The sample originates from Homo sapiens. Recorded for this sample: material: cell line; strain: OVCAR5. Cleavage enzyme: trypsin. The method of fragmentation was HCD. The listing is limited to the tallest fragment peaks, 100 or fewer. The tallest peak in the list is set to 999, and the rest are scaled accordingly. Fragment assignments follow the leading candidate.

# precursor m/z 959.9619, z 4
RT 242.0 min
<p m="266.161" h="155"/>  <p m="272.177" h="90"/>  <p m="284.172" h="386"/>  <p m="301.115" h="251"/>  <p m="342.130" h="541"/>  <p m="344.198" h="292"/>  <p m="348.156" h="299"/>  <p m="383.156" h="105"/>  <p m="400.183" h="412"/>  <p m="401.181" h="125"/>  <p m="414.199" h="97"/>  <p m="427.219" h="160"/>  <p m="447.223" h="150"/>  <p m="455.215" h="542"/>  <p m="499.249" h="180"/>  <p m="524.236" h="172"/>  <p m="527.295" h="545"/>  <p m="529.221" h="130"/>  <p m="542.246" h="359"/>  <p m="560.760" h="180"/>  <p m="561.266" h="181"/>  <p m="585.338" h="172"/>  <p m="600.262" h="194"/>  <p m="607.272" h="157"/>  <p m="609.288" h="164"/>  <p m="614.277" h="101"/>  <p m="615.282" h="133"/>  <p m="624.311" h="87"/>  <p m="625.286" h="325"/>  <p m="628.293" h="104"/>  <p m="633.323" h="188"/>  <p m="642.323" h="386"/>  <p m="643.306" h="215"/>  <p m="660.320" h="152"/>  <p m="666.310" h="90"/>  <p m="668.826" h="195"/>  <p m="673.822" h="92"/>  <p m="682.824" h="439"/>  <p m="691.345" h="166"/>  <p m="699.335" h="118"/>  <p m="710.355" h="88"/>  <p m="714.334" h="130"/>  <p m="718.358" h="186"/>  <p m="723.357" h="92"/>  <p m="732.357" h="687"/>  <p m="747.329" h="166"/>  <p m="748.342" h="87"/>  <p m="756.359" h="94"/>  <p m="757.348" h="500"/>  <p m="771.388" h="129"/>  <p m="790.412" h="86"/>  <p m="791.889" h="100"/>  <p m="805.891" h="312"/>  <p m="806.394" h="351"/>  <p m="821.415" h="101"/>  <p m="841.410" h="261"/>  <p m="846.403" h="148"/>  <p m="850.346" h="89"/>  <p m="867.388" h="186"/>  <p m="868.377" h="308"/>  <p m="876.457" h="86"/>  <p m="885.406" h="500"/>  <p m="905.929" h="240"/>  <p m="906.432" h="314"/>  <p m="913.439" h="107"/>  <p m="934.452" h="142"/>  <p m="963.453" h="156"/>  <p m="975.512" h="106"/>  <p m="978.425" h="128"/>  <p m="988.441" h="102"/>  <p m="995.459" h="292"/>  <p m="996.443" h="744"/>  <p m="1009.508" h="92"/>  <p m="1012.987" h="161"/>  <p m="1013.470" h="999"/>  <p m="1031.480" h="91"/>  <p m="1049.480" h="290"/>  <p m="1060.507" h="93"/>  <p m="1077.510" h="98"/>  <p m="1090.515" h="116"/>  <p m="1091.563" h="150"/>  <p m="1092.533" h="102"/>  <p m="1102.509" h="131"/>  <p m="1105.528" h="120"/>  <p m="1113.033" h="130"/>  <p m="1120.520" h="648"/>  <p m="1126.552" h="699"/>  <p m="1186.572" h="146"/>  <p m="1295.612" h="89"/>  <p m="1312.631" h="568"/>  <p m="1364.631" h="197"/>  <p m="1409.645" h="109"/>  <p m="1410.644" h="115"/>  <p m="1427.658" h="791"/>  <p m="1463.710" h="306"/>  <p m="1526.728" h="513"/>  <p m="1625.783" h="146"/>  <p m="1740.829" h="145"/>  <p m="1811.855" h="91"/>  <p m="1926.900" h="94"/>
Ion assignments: [(284.172, "y2 +HK"), (527.295, "y5 +GSV"), (642.323, "y6 +D"), (757.348, "y7 +D"), (885.406, "y8 +Q"), (1013.470, "y9 +Q"), (1126.552, "y10 +I"), (1312.631, "y11 +W"), (1427.658, "y12 +D"), (714.334, "y12^2"), (1526.728, "y13 +V"), (1625.783, "y14 +V"), (1740.829, "y15 +D"), (1811.855, "y16 +A"), (906.432, "y16^2"), (963.453, "y17^2 +N"), (1012.987, "y18^2 +V"), (1077.510, "y19^2 +E"), (1113.033, "y20^2 +A"), (1186.572, "y21^2 +F"), (266.161, "y2-18"), (624.311, "y6-18"), (867.388, "y8-18"), (868.377, "y8-17"), (995.459, "y9-18"), (996.443, "y9-17"), (1295.612, "y11-17"), (1409.645, "y12-18"), (1410.644, "y12-17"), (301.115, "int. NAD"), (344.198, "int. PFV"), (348.156, "int. FAE"), (400.183, "int. VNAD"), (401.181, "int. VDW"), (414.199, "int. AEVN"), (447.223, "int. VFAE"), (691.345, "int. PFVFAE")]
Putative peptide: [Acetyl]-EGDLSTKYDAPFVFAEVNADVVDWIQQDDGSVHK (0.90)
Modified residues: acetylation on the N-terminus
Elemental formula: C171H250N42O59
Theoretical neutral mass: 3835.7853 Da
Intensity explained: 49%
From protein: Protein-glutamine gamma-glutamyltransferase 2 (TGM2, P21980)
Neutral mass: 3835.818 Da
Residues whose order the peaks leave open: E1-V13, G30-V32, H33-K34